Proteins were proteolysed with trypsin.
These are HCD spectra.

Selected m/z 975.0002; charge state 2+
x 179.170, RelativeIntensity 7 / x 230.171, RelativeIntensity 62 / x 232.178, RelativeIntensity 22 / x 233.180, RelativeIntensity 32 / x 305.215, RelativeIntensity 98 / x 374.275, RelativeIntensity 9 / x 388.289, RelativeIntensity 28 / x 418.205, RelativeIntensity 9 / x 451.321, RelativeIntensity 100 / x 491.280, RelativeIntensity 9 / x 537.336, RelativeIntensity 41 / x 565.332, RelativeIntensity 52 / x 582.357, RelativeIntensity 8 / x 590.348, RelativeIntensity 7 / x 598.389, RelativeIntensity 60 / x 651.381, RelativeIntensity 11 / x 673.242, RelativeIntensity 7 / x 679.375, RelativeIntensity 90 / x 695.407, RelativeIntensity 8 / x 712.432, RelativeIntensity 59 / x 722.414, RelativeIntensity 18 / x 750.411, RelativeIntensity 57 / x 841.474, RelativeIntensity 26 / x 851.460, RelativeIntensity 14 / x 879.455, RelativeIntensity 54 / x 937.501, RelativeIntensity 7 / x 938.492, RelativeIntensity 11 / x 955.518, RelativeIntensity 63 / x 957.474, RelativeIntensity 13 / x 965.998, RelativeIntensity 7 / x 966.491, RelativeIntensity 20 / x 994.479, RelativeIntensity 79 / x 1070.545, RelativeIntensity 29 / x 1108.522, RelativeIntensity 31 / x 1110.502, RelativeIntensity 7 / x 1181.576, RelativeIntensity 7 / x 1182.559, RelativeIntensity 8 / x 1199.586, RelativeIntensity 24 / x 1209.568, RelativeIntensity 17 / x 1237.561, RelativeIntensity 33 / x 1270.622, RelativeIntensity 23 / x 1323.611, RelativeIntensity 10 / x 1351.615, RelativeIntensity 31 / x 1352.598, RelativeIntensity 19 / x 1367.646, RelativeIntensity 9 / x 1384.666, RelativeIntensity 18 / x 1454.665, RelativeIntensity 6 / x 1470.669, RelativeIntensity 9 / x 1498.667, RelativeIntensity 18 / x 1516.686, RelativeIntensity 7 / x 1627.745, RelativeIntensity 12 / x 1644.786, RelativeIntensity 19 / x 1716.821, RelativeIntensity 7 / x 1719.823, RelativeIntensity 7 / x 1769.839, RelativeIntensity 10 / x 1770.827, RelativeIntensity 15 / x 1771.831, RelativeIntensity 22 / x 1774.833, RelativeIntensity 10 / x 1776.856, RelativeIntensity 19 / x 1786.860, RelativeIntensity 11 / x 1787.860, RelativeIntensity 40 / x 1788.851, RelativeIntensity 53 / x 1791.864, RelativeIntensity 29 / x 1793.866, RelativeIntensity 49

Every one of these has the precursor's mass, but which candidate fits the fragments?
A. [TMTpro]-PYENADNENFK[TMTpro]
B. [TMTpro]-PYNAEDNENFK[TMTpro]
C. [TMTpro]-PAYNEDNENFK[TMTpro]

B, namely [TMTpro]-PYNAEDNENFK[TMTpro]. Series b and y, matched ions: 14 for A, 18 for B and 14 for C.

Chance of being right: 99%
Peak identities:
451.32 y1
305.22 tag ion
679.38 b3
994.48 b6
955.52 y5
598.39 y2
712.43 y3
750.41 b4
879.46 b5
565.33 b2
537.34 a2
1237.56 b8
1351.62 b9
1108.52 b7
1070.55 y6
841.47 y4
1199.59 y7
1270.62 y8
966.49 precursor-NH3(2+)
1498.67 b10
1384.67 y9
722.41 a4
1209.57 a8
851.46 a5
651.38 a3
938.49 y5-NH3
1323.61 a9
374.28 a1
1367.65 y9-NH3
1182.56 y7-NH3
695.41 y3-NH3
1181.58 y7-H2O
937.50 y5-H2O
966.00 precursor-H2O(2+)